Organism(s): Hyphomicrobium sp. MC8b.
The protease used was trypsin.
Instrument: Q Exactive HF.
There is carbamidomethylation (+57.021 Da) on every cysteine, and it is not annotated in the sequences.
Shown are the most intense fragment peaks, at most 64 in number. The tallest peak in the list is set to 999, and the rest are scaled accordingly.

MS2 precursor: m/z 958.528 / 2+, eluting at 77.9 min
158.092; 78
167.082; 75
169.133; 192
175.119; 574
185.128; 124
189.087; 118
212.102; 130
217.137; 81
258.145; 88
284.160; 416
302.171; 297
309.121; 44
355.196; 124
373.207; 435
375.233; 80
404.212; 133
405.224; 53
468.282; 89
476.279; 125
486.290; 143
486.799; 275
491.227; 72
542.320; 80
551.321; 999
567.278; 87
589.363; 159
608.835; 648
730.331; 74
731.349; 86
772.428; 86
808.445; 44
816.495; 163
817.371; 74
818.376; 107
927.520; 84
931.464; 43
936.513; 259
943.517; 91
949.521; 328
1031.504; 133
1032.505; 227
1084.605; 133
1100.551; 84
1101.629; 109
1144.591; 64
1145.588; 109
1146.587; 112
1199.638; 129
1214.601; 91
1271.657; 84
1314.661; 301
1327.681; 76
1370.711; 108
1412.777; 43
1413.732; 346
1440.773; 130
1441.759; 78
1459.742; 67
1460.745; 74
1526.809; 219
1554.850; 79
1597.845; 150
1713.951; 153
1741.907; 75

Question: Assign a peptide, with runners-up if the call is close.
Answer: STIALVDDERNILTSLR
Chance of being right: 0.99

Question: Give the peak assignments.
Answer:
y1-NH3 158.092
y1 175.119
int. IA 185.128
b2 189.087
b3-H2O 284.160
b3 302.171
b4-H2O 355.196
b4 373.207
y3 375.233
b5-H2O 468.282
y4 476.279
b5 486.290
y8++ 486.799
y9-H2O++ 542.320
y9++ 551.321
y5 589.363
y10++ 608.835
y13++ 772.428
y7 816.495
precursor-H2O++ 949.521
y9-NH3 1084.605
b10 1100.551
y9 1101.629
y10-NH3 1199.638
b11 1214.601
y11-NH3 1314.661
b12 1327.681
a13 1412.777
y12-NH3 1413.732
b13 1440.773
y13-NH3 1526.809
y14-NH3 1597.845
b16 1741.907

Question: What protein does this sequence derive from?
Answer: Two component transcriptional regulator, winged helix family (SAMN04488557_0409, A0A1I7MV67, Hyphomicrobium facile), residues 5 to 21; it is shared, with other genes numbering 1.

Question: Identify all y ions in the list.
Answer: y1, y3, y4, y5, y7, y8, y9, y10 and y13.